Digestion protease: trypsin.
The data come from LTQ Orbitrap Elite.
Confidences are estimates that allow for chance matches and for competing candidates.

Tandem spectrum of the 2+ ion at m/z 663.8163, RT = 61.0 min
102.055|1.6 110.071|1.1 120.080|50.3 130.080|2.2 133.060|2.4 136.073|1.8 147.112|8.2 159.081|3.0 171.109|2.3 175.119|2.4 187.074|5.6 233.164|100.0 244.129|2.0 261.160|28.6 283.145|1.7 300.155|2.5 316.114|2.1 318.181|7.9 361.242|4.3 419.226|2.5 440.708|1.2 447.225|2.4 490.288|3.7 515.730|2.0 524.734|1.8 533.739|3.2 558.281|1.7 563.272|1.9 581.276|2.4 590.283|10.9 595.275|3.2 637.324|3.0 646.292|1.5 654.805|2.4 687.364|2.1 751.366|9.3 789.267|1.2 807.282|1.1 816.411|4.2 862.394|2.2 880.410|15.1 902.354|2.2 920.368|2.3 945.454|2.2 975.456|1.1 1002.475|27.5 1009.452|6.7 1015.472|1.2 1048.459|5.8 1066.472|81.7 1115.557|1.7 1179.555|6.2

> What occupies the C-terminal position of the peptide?
That is lysine (K).

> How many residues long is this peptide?
11 residues in total.

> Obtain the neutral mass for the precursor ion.
Taking the proton mass 1.00728 off the m/z and then multiplying by 2 gives 1325.618 Da.

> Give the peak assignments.
y1 +K 147.11, y3 +TI 361.24, y4 +E 490.29, y5 +M(+15.99) 637.32, y6 +N 751.37, y7 +E 880.41, y7++ 440.71, y8 +E 1009.45, y9 +G 1066.47, y9++ 533.74, y10 +L 1179.56, y10++ 590.28, b2 +FL 261.16, b3 +G 318.18, b4 +E 447.23, y6-CH4SO 687.36, y7-CH4SO 816.41, y7-H2O 862.39, y8-CH4SO 945.45, y9-CH4SO 1002.48, y9-H2O 1048.46, y9-H2O++ 524.73, y10-CH4SO 1115.56, y10-CH4SO++ 558.28, y10-H2O++ 581.28, a2 233.16, a4 419.23, prec-H2O++ 654.81, int. LGE 300.16, int. GEE 316.11, E immonium 102.06, F immonium 120.08

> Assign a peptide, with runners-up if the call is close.
FLGEENM(+15.99)ETIK
Est. probability: 99%

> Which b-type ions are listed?
b2, b3 and b4.

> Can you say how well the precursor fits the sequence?
+0.5 ppm, based on a calculated m/z of 663.8159.

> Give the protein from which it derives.
F-BAR domain-containing protein (HPBE_LOCUS9834, A0A3P7ZEG5), residues 616 to 626.

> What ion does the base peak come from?
Peak at m/z 233.164, assigned a2: the first 2 residues (FL), charge 1+, minus CO.